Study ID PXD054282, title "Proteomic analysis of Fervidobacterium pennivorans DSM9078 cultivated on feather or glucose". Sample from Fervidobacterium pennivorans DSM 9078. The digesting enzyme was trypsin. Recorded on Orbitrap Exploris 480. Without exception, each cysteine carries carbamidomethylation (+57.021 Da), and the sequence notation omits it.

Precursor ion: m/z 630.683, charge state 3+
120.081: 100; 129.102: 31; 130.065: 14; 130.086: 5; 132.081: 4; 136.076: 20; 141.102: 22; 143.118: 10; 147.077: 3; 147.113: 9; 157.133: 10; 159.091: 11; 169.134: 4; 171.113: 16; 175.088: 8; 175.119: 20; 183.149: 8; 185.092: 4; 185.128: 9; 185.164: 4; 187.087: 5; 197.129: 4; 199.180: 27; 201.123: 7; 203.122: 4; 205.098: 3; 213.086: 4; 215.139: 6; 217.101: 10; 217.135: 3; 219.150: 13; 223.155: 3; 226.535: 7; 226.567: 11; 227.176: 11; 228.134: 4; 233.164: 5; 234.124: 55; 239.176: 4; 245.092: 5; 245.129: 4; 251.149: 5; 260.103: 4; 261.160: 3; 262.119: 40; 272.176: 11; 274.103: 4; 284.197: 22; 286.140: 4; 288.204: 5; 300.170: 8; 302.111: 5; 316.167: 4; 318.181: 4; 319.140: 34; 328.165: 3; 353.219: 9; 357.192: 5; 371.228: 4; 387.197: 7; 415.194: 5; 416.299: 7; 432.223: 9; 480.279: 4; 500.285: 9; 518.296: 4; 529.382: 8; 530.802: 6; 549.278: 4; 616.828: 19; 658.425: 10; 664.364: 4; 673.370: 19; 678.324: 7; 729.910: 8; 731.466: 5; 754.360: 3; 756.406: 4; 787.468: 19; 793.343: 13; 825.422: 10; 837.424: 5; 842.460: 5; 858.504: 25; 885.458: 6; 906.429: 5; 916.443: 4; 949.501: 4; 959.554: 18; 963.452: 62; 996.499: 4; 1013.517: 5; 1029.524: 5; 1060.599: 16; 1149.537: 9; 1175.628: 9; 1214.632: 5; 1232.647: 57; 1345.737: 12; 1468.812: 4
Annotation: 120.08 imm. F, 143.12 int(GL-CO), 171.11 int(GL), 175.12 y1, 199.18 int(LL-CO), 205.10 int(FG), 227.18 int(LL), 234.12 a2, 245.09 b2-NH3, 262.12 b2, 274.10 int(GDT), 284.20 int(GLL), 286.14 int(IGD), 288.20 y2, 302.11 b3-NH3, 318.18 int(FGL), 319.14 b3, 353.22 int(EIK-H2O), 371.23 int(EIK), 415.19 b4-NH3, 416.30 y3, 432.22 b4, 480.28 y8 2+, 529.38 y4, 530.80 y9 2+, 616.83 y11 2+, 658.43 y5, 664.36 y12-H2O 2+, 673.37 y12 2+, 729.91 y13 2+, 787.47 y6, 858.50 y7, 959.55 y8, 1060.60 y9, 1175.63 y10, 1214.63 y11-H2O, 1232.65 y11, 1345.74 y12
ID: NFGLLIGDTTAEEIKIR
ID confidence: confident, 99%
Formula: C84H140N22O27
Monoisotopic mass: 1889.0258 Da
Explained intensity: 57%
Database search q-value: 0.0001
Observed mass: 1889.027 Da
Order taken from the database: N1-F2